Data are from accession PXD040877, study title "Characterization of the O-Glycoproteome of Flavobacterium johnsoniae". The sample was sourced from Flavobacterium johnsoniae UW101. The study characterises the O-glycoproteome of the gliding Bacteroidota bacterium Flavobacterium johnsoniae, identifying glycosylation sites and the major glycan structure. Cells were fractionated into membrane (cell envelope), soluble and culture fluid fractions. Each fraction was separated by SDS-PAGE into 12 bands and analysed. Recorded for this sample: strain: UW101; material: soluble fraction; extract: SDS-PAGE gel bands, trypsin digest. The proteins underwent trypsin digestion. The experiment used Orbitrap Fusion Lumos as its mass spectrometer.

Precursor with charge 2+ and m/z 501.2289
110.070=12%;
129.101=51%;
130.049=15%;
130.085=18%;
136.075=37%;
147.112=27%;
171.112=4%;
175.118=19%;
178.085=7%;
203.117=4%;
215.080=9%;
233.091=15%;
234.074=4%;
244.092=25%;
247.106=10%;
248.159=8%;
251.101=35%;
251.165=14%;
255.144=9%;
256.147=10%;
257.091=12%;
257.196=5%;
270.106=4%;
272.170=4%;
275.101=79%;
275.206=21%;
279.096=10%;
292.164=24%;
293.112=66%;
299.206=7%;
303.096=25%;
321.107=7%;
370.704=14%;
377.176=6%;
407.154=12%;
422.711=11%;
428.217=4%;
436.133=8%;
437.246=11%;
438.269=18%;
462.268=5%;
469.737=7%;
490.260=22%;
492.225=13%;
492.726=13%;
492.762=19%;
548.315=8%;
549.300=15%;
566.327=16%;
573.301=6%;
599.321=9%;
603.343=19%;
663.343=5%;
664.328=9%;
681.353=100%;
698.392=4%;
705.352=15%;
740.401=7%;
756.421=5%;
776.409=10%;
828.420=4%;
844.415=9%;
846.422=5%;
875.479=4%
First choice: [+42.0106]-DYDQYKK (probable, 85%)
Modifications: acetylation on the N-terminus; Formula: C45H64N10O16; Calculated monoisotopic mass: 1000.4502 Da; Matched intensity: 60%; Source protein: Tetratricopeptide TPR_2 repeat protein (Fjoh_2585, A5FGQ1); Measured neutral mass: 1000.443 Da
Peak assignments: 681.353: y5; 293.112: a2; 129.101: y1-H2O; 136.075: immonium Y; 251.101: internal YD-CO; 147.112: y1; 244.092: internal DQ; 303.096: b2-H2O; 292.164: internal YK; 275.206: y2; 130.085: y1-NH3; 438.269: y3; 566.327: y4; 549.300: y4-NH3; 130.049: a1; 492.726: prec-H2O++ M+1; 492.225: prec-H2O++; 407.154: internal YDQ; 422.711: y6++; 279.096: internal YD; 844.415: y6; 664.328: y5-NH3; 436.133: b3; 548.315: y4-H2O; 321.107: b2; 663.343: y5-H2O; 257.196: y2-H2O